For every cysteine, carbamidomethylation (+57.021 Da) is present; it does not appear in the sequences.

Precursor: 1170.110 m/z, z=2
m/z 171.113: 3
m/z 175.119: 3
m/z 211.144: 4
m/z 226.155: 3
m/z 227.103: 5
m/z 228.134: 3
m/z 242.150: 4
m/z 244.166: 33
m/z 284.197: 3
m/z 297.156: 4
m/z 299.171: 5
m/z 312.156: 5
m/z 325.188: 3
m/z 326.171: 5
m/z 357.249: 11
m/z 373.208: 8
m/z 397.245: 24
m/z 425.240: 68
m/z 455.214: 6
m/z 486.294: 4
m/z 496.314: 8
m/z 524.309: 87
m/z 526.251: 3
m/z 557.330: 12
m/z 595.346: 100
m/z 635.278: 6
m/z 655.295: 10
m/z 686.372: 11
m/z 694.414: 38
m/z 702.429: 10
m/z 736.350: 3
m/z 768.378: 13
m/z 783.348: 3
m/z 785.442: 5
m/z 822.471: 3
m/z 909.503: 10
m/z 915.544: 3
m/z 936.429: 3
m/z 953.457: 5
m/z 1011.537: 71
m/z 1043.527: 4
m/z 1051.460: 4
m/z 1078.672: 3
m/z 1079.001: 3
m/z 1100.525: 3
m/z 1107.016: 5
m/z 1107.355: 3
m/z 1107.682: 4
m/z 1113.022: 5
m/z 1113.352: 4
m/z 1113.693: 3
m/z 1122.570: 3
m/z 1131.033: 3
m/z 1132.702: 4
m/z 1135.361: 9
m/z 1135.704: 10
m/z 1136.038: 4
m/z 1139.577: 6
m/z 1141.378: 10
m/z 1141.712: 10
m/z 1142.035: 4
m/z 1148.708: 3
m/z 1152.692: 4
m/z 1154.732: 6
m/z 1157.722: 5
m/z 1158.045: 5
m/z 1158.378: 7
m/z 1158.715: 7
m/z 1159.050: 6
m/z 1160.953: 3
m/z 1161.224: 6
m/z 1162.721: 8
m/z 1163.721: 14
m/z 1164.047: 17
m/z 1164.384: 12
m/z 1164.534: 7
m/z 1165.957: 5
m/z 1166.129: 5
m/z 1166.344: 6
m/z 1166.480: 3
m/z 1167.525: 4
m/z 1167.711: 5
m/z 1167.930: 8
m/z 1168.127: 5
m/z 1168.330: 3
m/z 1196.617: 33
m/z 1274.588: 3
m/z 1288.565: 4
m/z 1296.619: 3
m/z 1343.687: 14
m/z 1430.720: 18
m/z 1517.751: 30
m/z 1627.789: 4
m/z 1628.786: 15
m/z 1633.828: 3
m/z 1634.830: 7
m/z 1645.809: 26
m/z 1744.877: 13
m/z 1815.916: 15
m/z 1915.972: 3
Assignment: [Gln->pyro-Glu]-QSIIVAVQSSFGQPEVEAELPK
How sure: confident, 99%
Lower-ranked matches: none in contention
Mods: cyclisation to pyroglutamate on the N-terminus
Formula: C105H167N25O35
Matched intensity: 67%
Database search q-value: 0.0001
Residues the ladder does not order: Q1-I3, G12-Q13, P14-E15, P21-K22
Peak identities:
- b6, 595.35
- b5, 524.31
- y9, 1011.54
- b4, 425.24
- b7, 694.41
- y11, 1196.62
- y2, 244.17
- y14, 1517.75
- y15, 1645.81
- a4, 397.25
- y13, 1430.72
- y15-NH3, 1628.79
- y17, 1815.92
- y12, 1343.69
- y16, 1744.88
- y5, 557.33
- y6, 686.37
- y3, 357.25
- b9, 909.50
- int(PEVEAE), 655.30
- a5, 496.31
- int(PEVE), 455.21
- y7, 785.44
- b3, 312.16
- int(PE), 227.10
- int(AVQ), 299.17
- int(PEV), 326.17
- y15-H2O, 1627.79
- int(LP), 211.14
- y4, 486.29
- y2-H2O, 226.16
- int(IVA), 284.20
- int(VQ), 228.13
- b8, 822.47
- int(PEVEA), 526.25
- y10-NH3, 1122.57
- int(VA), 171.11

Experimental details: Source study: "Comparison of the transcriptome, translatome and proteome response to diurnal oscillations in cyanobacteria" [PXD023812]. The sample comes from Synechocystis sp. PCC 6803 substr. GT-I. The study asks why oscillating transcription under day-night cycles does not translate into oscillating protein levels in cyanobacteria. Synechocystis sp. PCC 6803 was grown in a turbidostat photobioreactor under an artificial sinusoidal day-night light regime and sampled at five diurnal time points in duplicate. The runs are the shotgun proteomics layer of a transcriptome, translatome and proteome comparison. Proteins were subjected to digestion with trypsin. Note that the data were acquired on Q Exactive HF with HCD fragmentation.